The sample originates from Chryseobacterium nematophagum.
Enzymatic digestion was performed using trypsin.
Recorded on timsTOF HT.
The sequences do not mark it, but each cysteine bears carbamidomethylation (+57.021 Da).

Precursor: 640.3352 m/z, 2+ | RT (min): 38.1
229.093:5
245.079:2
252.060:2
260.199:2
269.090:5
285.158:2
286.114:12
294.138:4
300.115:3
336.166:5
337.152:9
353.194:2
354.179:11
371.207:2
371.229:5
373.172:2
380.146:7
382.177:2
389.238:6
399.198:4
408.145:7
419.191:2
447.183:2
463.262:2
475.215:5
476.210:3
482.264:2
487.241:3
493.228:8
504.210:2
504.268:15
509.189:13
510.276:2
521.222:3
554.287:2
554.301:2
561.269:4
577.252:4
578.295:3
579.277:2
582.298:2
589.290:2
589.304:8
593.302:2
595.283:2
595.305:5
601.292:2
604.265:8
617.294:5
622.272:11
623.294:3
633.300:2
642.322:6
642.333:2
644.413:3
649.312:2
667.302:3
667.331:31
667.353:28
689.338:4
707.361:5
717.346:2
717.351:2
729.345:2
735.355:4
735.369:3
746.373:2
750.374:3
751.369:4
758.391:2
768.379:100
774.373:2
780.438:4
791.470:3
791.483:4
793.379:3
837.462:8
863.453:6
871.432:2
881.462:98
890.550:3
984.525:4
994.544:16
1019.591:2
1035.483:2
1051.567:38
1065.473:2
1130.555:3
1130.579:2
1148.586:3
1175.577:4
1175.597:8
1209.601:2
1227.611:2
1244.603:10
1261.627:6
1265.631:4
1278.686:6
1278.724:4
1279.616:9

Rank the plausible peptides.
NNGLLTYDEIK - 99%

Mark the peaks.
* 229.093 = b_2
* 245.079 = int(DE)
* 260.199 = y_2
* 269.090 = b_3-NH3
* 285.158 = int(NGL)
* 286.114 = b_3
* 371.229 = y_3-H2O
* 380.146 = int(TYD)
* 382.177 = b_4-NH3
* 389.238 = y_3
* 399.198 = b_4
* 487.241 = y_4-NH3
* 493.228 = int(LTYD)
* 504.268 = y_4
* 509.189 = int(TYDE)
* 521.222 = int(YDEI)
* 649.312 = y_5-H2O
* 667.331 = y_5
* 750.374 = y_6-H2O
* 758.391 = b_7-H2O
* 768.379 = y_6
* 863.453 = y_7-H2O
* 881.462 = y_7
* 994.544 = y_8
* 1051.567 = y_9
* 1148.586 = y_10-NH3
Looks chimeric with: MKEVFIVSAVR (2+, m/z 639.87): y_6 644.413, y_7 791.483, y_8 890.550, y_9 1019.591